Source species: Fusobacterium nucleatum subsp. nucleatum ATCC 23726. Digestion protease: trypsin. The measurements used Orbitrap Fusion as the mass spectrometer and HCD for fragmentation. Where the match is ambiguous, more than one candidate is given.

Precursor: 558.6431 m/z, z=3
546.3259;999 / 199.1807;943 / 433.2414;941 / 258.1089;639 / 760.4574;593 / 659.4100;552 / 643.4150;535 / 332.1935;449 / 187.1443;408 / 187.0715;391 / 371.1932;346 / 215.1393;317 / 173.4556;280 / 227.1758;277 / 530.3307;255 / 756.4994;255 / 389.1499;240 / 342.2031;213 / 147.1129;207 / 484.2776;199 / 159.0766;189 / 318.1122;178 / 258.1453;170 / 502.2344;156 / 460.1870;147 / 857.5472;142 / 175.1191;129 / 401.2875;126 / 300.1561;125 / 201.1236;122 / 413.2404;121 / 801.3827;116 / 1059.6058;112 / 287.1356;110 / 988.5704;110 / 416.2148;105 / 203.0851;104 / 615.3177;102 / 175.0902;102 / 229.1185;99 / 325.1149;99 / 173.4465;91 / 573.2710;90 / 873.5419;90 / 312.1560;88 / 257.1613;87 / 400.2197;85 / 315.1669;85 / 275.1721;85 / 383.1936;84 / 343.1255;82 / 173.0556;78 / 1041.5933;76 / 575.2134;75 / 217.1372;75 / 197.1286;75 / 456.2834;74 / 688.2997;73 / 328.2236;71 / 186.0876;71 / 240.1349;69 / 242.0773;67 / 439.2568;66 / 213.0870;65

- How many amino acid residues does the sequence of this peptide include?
  The peptide has 16 residues.

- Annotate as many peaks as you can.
  y(1) +K: 147.1129
y(2) +Q: 275.1721
y(3) +G: 332.1935
y(4) +T: 433.2414
y(5) +I: 546.3259
y(6) +I: 659.4100
y(7) +T: 760.4574
y(8) +L: 873.5419
y(9) +D: 988.5704
y(10) +A: 1059.6058
b(2) +LI: 227.1758
b(3) +D: 342.2031
b(4) +A: 413.2404
b(5) +A: 484.2776
b(6) +M: 615.3177
b(8) +AD: 801.3827
y(2)-H2O: 257.1613
y(2)-NH3: 258.1453
y(3)-NH3: 315.1669
y(4)-NH3: 416.2148
y(10)-H2O: 1041.5933
a(2): 199.1807
a(5): 456.2834
internal TG: 159.0766
internal AM-CO: 175.0902
internal GQ: 186.0876
internal DA: 187.0715
internal LT-CO: 187.1443
internal LT-H2O: 197.1286
internal ID-CO: 201.1236
internal AM: 203.0851
internal LT: 215.1393
internal ID: 229.1185
internal DAA: 258.1089
internal TGQ: 287.1356
internal IDA: 300.1561
internal MAD: 318.1122
internal LTI: 328.2236
internal IDAA: 371.1932
internal DAAM: 389.1499
internal ITGQ: 400.2197

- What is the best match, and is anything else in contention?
  LIDAAMADLTIITGQK (prob. 99%)

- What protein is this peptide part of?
  Large ribosomal subunit protein uL5 (rplE, Q8RIG8), residues 53 to 68.

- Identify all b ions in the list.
  b2, b3, b4, b5, b6 and b8.